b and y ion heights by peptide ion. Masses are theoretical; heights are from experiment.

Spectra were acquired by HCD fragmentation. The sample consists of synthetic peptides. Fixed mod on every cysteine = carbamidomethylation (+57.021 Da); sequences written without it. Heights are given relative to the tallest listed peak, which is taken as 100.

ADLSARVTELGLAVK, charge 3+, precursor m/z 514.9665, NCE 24
147.113:3 y1|187.071:20 b2|246.181:2 y2|300.155:5 b3|317.218:2 y3|387.187:2 b4
430.302:2 y4|487.324:10 y5|543.338:3 y10^2|578.856:27 y11^2|600.408:7 y6|614.326:2 b6
622.372:100 y12^2|678.914:91 y13^2|729.451:5 y7|736.428:32 y14^2|830.498:3 y8|943.484:4 b9

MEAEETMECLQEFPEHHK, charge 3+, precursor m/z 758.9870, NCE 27
147.113:3 y1|261.090:64 b2|284.172:9 y2|324.167:2 y5^2|332.127:21 b3|397.701:2 y6^2
421.231:6 y3|461.170:7 b4|647.326:38 y5|662.809:5 y10^2|691.260:2 b6|727.330:15 y11^2
792.850:10 y12^2|794.394:19 y6|843.374:27 y13^2|907.895:30 y14^2|923.437:14 y7|972.417:28 y15^2
1007.935:100 y16^2|1051.496:8 y8|1072.457:27 y17^2|1164.580:5 y9|1324.610:5 y10|1453.653:2 y11

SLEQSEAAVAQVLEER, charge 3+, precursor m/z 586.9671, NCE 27
175.119:10 y1|201.123:26 b2|273.648:6 y4^2|304.162:16 y2|323.182:3 y5^2|330.166:6 b3
422.730:6 y7^2|433.204:29 y3|458.225:29 b4|472.264:6 y8^2|546.288:100 y4|645.357:61 y5
745.336:16 b7|773.415:58 y6|816.373:45 b8|844.452:61 y7|915.442:23 b9|943.521:13 y8
986.479:6 b10|1014.558:3 y9|1114.537:10 b11

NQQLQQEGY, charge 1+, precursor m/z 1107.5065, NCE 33
182.081:6 y1|239.103:9 y2|243.109:58 b2|371.167:100 b3|484.251:43 b4|496.204:6 y4
612.310:10 b5|624.262:3 y5|737.346:2 y6|740.369:4 b6|869.411:1 b7

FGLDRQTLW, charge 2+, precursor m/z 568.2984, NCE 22
205.097:71 y1|318.181:14 y2|409.711:8 y6^2|419.229:2 y3|433.208:3 b4|466.253:27 y7^2
494.764:2 y8^2|589.309:2 b5|703.389:3 y5|717.368:5 b6|818.416:32 y6|931.500:100 y7
988.521:7 y8

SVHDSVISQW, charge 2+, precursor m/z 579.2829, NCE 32
187.108:1 b2|205.097:62 y1|324.167:19 b3|333.156:7 y2|369.693:3 b7^2|413.209:3 b8^2
420.188:4 y3|439.194:35 b4|477.238:1 b9^2|526.226:54 b5|625.294:100 b6|738.378:55 b7
825.410:15 b8|953.469:14 b9

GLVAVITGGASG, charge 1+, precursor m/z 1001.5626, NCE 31
163.071:3 y2|171.113:8 b2|270.181:38 b3|341.218:100 b4|348.151:5 y5|440.287:73 b5
449.199:14 y6|553.371:16 b6|562.283:12 y7|654.419:8 b7|768.461:7 b9|839.499:4 b10

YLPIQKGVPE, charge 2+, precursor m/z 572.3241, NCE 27
148.060:7 y1|245.113:38 y2|277.155:12 b2|374.207:1 b3|434.250:100 y8^2|490.792:3 y9^2
529.298:3 y5|657.357:9 y6|770.441:3 y7|867.493:38 y8|899.535:14 b8

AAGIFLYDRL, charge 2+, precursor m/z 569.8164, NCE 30
132.102:3 y1|143.081:11 b2|200.103:30 b3|288.203:8 y2|313.187:11 b4|403.230:6 y3
413.727:2 y6^2|460.255:4 b5|566.293:34 y4|679.377:37 y5|826.446:100 y6|939.530:4 y7
996.551:22 y8

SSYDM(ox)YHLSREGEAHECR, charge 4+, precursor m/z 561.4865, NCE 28
175.071:13 b2|175.119:5 y1|301.129:3 y4^2|335.150:5 y2|336.648:6 y5^2|410.848:2 y10^3
429.680:1 y7^2|448.542:3 y11^3|453.162:1 b4|464.192:5 y3|494.229:7 y12^3|548.583:8 y13^3
597.595:13 y14^3|601.251:2 y4|615.768:6 y10^2|635.937:54 y15^3|672.310:12 y11^2|690.292:100 y16^3
719.302:30 y17^3|740.839:8 y12^2|786.325:3 b13^2|822.371:7 y13^2|895.888:2 y14^2|953.402:3 y15^2

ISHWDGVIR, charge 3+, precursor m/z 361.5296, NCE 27
175.119:22 y1|194.139:1 y3^2|288.203:44 y2|338.182:5 b3|387.271:9 y3|441.733:43 y7^2
444.293:55 y4|485.249:86 y8^2|559.320:39 y5|696.310:7 b6|745.399:100 y6

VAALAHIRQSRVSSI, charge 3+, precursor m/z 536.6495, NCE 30
132.102:2 y1|171.113:20 b2|242.150:9 b3|466.767:2 y8^2|523.309:3 y9^2|591.839:8 y10^2
627.357:30 y11^2|683.899:28 y12^2|719.418:100 y13^2|754.936:71 y14^2